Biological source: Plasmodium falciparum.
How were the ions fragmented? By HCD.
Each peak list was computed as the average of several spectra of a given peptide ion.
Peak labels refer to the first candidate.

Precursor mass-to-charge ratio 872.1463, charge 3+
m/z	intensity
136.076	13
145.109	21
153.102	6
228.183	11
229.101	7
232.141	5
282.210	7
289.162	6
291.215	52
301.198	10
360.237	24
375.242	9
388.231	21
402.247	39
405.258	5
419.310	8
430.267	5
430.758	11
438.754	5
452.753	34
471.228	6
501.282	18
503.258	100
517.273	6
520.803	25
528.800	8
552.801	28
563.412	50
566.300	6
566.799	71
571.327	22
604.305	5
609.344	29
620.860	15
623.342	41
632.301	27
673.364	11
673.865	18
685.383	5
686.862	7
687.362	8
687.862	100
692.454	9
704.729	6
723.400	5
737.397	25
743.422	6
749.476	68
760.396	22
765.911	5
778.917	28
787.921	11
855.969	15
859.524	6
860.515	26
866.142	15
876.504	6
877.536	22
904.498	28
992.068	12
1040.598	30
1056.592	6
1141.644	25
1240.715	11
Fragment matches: y1 +K(itraq4) at 291.215, y2 +K(itraq4) at 563.412, y2++ at 282.210, y3 +E at 692.454, y4 +G at 749.476, y4++ at 375.242, y5 +Q at 877.536, y6 +Y at 1040.598, y6++ at 520.803, y7 +T at 1141.644, y7++ at 571.327, y8 +V at 1240.715, y8++ at 620.860, y9++ +E at 685.383, y12++ +PMI at 855.969, y13++ +K(itraq4) at 992.068, y14++ +E at 1056.592, b1 +(itraq4)-S at 232.141, b2 +G at 289.162, b3 +V at 388.231, b4 +D at 503.258, b5 +E at 632.301, b6 +K(itraq4) at 904.498, b6++ at 452.753, b7++ +P at 501.282, b8++ +M at 566.799, b9++ +I at 623.342, b10++ +E at 687.862, b11++ +V at 737.397, b12++ +T at 787.921, y5-H2O at 859.524, y5-NH3 at 860.515, y5-H2O++ at 430.267, y5-NH3++ at 430.758, b12-H2O++ at 778.917, a3 at 360.237, a5 at 604.305, a6 at 876.504, precursor-H2O+++ at 866.142, PM internal at 229.101, EK(itraq4) internal at 402.247, PMIE internal at 471.228, DEK(itraq4) internal at 517.273, Imm-Y at 136.076, intact tag at 145.109
Potential peptides:
1) (itraq4)-SGVDEK(itraq4)PMIEVTYQGEK(itraq4)K(itraq4): 0.99
Formula: C104[13C]12H192N26[15N]4O35S | Calculated monoisotopic mass: 2613.4171 Da | Order not shown by the fragments: none